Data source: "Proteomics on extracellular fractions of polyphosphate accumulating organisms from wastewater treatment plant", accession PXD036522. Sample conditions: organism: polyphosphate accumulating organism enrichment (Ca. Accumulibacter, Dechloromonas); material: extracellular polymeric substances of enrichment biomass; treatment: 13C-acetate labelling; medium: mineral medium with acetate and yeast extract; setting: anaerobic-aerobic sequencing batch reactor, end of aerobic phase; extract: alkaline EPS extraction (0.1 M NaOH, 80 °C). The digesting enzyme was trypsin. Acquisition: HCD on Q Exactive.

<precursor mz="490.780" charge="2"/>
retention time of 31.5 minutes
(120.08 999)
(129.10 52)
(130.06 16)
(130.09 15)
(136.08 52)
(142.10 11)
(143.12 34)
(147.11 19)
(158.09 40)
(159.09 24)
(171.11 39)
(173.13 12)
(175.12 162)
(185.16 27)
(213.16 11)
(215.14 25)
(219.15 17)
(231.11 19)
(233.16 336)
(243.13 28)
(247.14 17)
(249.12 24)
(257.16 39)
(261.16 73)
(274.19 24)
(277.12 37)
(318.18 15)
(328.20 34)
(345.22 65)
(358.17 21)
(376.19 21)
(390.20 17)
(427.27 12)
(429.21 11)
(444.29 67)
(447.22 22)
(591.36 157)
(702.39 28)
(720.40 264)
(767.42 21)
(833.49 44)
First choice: FLEFVAVR
Chance of being right: 99%
Not ruled out: n/a
Modified residues: none; Chemical formula: C48H73N11O11; Explained intensity: 90%; Bonds covered: 7 of 7; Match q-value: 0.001; Observed mass: 979.545 Da; Residues the ladder does not order: none
Marked peaks:
  120.08 immonium F
  143.12 VA-CO internal
  158.09 y1-NH3
  171.11 VA internal
  175.12 y1
  215.14 LE-CO internal
  219.15 FV-CO internal
  233.16 a2
  243.13 LE internal
  247.14 FV internal
  249.12 EF-CO internal
  257.16 y2-NH3
  261.16 b2
  274.19 y2
  277.12 EF internal
  318.18 FVA internal
  328.20 y3-NH3
  345.22 y3
  358.17 EFV-H2O internal
  376.19 EFV internal
  390.20 b3
  427.27 y4-NH3
  444.29 y4
  447.22 EFVA internal
  591.36 y5
  702.39 y6-H2O
  720.40 y6
  833.49 y7